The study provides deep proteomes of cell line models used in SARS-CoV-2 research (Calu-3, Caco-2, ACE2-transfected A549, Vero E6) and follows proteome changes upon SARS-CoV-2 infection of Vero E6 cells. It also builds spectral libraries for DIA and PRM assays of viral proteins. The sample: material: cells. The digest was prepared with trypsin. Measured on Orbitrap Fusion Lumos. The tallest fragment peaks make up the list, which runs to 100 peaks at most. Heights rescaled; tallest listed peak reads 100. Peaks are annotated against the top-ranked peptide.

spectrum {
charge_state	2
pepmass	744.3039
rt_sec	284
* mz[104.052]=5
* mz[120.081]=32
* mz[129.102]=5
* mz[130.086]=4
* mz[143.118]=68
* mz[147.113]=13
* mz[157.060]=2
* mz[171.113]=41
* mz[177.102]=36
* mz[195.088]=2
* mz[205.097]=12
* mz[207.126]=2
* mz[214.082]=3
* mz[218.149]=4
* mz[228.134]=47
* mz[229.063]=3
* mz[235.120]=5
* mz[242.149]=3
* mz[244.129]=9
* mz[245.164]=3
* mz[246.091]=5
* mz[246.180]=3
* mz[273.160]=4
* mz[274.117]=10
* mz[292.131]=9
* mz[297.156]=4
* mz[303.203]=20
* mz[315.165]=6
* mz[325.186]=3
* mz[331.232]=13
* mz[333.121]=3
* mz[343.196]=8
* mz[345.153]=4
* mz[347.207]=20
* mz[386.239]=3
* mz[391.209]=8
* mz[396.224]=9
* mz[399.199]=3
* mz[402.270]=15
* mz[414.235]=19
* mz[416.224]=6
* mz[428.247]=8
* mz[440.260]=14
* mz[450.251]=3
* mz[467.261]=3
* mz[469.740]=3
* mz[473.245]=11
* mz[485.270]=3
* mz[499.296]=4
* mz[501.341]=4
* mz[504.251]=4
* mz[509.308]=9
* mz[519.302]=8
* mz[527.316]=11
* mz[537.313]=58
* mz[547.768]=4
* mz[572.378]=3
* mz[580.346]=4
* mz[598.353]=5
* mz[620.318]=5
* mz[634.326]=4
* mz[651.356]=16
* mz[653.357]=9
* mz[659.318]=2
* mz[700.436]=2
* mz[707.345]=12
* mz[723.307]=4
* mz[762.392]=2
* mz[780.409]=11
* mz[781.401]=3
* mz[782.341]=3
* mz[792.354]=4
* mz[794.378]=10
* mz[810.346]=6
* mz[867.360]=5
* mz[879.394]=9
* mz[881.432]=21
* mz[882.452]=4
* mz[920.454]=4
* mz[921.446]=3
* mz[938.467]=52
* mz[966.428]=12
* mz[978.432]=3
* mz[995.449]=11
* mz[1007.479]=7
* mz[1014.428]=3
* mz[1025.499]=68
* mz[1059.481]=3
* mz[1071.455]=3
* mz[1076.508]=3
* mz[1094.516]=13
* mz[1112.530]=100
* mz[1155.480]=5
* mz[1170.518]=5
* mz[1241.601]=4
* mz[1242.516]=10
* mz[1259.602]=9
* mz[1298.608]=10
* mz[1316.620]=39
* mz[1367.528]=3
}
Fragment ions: 104.052 [M immonium]; 120.081 [F immonium]; 229.063 [b2-NH3]; 246.091 [b2]; 333.121 [b3]; 399.199 [y4-NH3]; 416.224 [y4]; 473.245 [y5]; 620.318 [y6]; 707.345 [y7]; 794.378 [y8]; 978.432 [y10-NH3]; 995.449 [y10]; 1155.480 [y11]; 1242.516 [y12]
Peptide: MNSC(+57.02)NSSSFGPSGR
Match confidence: probable, 90%
Mods: carbamidomethylation on C4
Calculated monoisotopic mass: 1486.5929 Da
Share of listed intensity explained: 11%
Observed mass: 1486.593 Da